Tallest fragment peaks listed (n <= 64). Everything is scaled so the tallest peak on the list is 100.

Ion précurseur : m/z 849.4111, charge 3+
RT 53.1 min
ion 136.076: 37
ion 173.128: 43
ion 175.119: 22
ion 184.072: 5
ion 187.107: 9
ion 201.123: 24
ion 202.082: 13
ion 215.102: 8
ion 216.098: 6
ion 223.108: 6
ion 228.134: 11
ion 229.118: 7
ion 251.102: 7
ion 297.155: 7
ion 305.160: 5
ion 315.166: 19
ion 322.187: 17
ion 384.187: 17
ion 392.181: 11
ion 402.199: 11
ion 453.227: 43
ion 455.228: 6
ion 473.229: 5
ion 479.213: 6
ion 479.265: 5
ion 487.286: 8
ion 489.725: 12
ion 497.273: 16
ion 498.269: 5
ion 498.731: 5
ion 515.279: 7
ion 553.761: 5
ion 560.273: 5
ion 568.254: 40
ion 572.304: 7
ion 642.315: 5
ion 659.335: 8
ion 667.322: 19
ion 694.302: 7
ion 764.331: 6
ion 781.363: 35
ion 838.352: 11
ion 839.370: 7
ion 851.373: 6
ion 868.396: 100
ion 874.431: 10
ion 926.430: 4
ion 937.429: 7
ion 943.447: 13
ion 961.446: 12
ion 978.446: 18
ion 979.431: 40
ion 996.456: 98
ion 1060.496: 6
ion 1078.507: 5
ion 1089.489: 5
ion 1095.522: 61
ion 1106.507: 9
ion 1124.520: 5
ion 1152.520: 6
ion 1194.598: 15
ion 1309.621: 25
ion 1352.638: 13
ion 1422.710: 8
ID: TVNSLGSSQSYLDVVQSNVDMFR 0.99
PTMs: none
Elemental formula: C108H172N30O39S
Precursor error: -0.2 ppm
Bond coverage: 19 of 22
Precursor neutral mass: 2545.211 Da
Peak assignments: 136.076 -> Y immonium; 173.128 -> a2; 175.119 -> y1; 184.072 -> internal NS-H2O; 187.107 -> internal DV-CO; 201.123 -> b2; 202.082 -> internal NS; 215.102 -> internal DV; 216.098 -> internal SQ; 223.108 -> internal SY-CO; 228.134 -> internal VQ; 229.118 -> internal LD; 251.102 -> internal SY; 297.155 -> b3-H2O; 305.160 -> y2-NH3; 315.166 -> b3; 322.187 -> y2; 384.187 -> b4-H2O; 392.181 -> internal YLD; 402.199 -> b4; 453.227 -> y3; 479.213 -> internal SYLD; 487.286 -> a5; 489.725 -> y8-H2O^2; 497.273 -> b5-H2O; 498.731 -> y8^2; 515.279 -> b5; 568.254 -> y4; 572.304 -> b6; 642.315 -> b7-NH3; 659.335 -> b7; 667.322 -> y5; 764.331 -> y6-NH3; 781.363 -> y6; 851.373 -> y7-NH3; 868.396 -> y7; 874.431 -> b9; 943.447 -> b10-H2O; 978.446 -> y8-H2O; 979.431 -> y8-NH3; 996.456 -> y8; 1078.507 -> y9-NH3; 1095.522 -> y9; 1106.507 -> b11-H2O; 1124.520 -> b11; 1194.598 -> y10; 1309.621 -> y11; 1352.638 -> b13; 1422.710 -> y12

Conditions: Taxon: Homo sapiens. Spectra were acquired by HCD fragmentation.